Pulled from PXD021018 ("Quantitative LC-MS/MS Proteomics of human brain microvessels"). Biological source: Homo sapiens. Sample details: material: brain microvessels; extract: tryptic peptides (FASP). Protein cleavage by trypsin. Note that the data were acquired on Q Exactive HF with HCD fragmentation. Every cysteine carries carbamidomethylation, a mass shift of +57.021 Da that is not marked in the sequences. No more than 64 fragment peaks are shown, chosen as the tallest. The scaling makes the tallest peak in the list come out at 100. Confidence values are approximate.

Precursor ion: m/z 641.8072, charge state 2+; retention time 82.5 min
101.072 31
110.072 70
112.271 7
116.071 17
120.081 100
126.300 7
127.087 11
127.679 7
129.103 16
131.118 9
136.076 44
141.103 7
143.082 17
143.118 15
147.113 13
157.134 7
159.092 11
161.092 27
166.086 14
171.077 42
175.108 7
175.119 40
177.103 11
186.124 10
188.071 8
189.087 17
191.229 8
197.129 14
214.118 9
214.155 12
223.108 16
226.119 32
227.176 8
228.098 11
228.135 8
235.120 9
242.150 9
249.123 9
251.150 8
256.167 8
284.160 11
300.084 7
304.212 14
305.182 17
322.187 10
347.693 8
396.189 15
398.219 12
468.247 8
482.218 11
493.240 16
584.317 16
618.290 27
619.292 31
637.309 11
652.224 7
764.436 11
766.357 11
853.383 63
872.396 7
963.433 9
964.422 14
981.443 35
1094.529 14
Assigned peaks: [(175.119, "y1 +R"), (322.187, "y2 +F"), (637.309, "y4 +EW"), (766.357, "y5 +E"), (853.383, "y6 +S"), (981.443, "y7 +Q"), (1094.529, "y8 +L"), (189.087, "b2 +ST"), (963.433, "y7-H2O"), (964.422, "y7-NH3"), (482.218, "y7-H2O^2"), (171.077, "b2-H2O"), (284.160, "b3-H2O"), (161.092, "a2"), (214.155, "internal LQ-CO"), (242.150, "internal LQ"), (101.072, "imm. Q"), (120.081, "imm. F"), (159.092, "imm. W")]
What it could be:
1) STLQSEEWFR (confidence 0.99)
Modified residues: none | Formula: C57H83N15O19 | Theoretical neutral mass: 1281.5990 Da | Error: +0.7 ppm | Matched intensity: 43% | Backbone bonds with an ion: 7 of 9 | Source protein: Neurofilament heavy polypeptide (NEFH, P12036) | Position in protein: 285-294 | Residues the ladder does not order: S1-T2, E7-W8